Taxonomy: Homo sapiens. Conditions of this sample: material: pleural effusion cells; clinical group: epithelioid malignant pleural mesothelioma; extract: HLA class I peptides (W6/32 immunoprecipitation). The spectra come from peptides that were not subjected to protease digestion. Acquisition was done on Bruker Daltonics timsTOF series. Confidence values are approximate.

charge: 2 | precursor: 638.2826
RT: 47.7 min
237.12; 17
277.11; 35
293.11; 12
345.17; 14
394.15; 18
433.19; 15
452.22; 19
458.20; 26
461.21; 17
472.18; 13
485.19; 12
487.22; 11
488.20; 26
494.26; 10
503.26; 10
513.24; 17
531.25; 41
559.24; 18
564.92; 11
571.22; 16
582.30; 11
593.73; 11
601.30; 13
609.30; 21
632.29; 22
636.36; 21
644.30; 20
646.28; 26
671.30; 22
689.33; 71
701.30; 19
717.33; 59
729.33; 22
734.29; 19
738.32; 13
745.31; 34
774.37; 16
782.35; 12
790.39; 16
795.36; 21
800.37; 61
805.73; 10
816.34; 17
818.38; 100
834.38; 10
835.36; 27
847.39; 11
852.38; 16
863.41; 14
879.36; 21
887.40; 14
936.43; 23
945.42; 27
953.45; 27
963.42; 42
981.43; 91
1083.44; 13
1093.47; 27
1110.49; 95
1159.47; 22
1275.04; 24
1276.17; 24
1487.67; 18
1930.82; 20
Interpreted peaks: 277.11: y2-H2O | 293.11: int(YE) | 345.17: b3 | 394.15: int(TYE) | 458.20: y3 | 488.20: int(DWW) | 503.26: a4 | 513.24: b4-H2O | 531.25: b4 | 559.24: y4 | 689.33: a5 | 717.33: b5 | 745.31: y5 | 790.39: a6 | 800.37: b6-H2O | 818.38: b6 | 953.45: a7 | 963.42: b7-H2O | 981.43: b7 | 1093.47: b8-NH3 | 1110.49: b8
Possible sequences:
  TKDWWTYEF: 99%
PTMs: none | Explained intensity: 53% | Bonds covered: 6 of 8 | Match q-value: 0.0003 | Protein: Protein OS-9 (OS9, Q13438) | Species: Homo sapiens | Observed mass: 1274.551 Da | Order not shown by the fragments: T1-D3